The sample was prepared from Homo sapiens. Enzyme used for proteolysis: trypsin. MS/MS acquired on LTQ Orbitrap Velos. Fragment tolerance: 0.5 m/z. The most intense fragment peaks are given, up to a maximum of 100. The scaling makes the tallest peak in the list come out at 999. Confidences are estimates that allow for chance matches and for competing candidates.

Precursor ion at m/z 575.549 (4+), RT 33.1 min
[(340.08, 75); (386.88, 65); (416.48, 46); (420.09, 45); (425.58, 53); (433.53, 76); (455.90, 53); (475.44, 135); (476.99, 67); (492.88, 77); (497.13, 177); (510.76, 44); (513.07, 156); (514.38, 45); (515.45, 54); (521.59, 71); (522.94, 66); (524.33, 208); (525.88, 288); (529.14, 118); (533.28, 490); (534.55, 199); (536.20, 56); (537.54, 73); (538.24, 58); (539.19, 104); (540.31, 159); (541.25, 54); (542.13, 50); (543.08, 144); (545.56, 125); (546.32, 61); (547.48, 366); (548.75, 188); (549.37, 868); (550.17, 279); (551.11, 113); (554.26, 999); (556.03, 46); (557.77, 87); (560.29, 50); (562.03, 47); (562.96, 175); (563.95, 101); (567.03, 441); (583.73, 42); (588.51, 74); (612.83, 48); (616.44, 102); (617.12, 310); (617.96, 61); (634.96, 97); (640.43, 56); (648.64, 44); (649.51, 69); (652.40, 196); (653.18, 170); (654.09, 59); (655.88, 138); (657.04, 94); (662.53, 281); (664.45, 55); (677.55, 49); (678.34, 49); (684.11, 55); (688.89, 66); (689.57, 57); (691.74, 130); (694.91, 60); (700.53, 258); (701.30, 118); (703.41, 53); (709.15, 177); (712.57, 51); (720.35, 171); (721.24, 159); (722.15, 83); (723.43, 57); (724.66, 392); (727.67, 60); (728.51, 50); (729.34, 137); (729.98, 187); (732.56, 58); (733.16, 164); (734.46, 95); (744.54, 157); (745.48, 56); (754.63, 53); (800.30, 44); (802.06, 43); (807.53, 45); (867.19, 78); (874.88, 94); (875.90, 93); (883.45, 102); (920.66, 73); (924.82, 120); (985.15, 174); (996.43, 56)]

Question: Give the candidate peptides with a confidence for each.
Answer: LSNHVFNALKQHAYSEERR - 0.99

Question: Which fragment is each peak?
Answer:
533.28,b5-H2O
617.12,y15(3+)
652.40,y10(2+)
709.15,y11(2+) or b18(3+)
562.96,b10(2+)
985.15,b17(2+)
744.54,y12(2+)
924.82,y15(2+)
883.45,b8
874.88,y14(2+)
996.43,b9

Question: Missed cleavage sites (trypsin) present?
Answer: The count is 2, after K10 and R18.

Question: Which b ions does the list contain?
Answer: b8, b9, b10 and b17.

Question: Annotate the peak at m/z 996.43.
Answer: The annotation at m/z 996.43 is b9, which stands for the first 9 residues (LSNHVFNAL), charge 1+.